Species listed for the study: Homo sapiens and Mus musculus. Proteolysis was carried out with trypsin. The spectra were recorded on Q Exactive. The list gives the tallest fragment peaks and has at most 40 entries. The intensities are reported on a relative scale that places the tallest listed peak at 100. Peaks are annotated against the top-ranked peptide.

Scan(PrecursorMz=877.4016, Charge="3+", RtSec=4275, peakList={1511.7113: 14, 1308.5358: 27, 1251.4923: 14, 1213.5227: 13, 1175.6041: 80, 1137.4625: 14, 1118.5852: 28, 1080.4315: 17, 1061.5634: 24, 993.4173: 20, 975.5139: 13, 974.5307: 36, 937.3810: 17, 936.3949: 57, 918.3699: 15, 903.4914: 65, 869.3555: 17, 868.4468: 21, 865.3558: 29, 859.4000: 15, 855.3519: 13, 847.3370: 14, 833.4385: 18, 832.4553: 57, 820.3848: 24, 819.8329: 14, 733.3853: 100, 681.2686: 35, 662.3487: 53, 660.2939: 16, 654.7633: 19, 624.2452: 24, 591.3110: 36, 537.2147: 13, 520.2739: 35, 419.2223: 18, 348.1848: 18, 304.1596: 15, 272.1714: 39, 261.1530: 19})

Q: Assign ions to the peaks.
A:
261.1530: y3
348.1848: y4
419.2223: y5
520.2739: y6
591.3110: y7
662.3487: y8
733.3853: y9
832.4553: y10
903.4914: y11
974.5307: y12
1061.5634: y13
1118.5852: y14
1175.6041: y15
537.2147: b8
624.2452: b9
681.2686: b10
865.3558: b12
936.3949: b13
993.4173: b14
1080.4315: b15
1137.4625: b16
1308.5358: b19
654.7633: b19++
847.3370: b12-H2O
918.3699: b13-H2O
819.8329: b23-H2O++
855.3519: b24-H2O++

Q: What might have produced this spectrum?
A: HGGGGGGGSGPSAGSGGGGFGGSAAVAAATASGGK (secure)

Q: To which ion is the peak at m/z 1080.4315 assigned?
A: That peak, m/z 1080.4315, is b15: the first 15 residues (HGGGGGGGSGPSAGS), charge 1+.

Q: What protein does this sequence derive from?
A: Polycomb protein SUZ12 (SUZ12, Q15022, Homo sapiens), residues 6 to 40.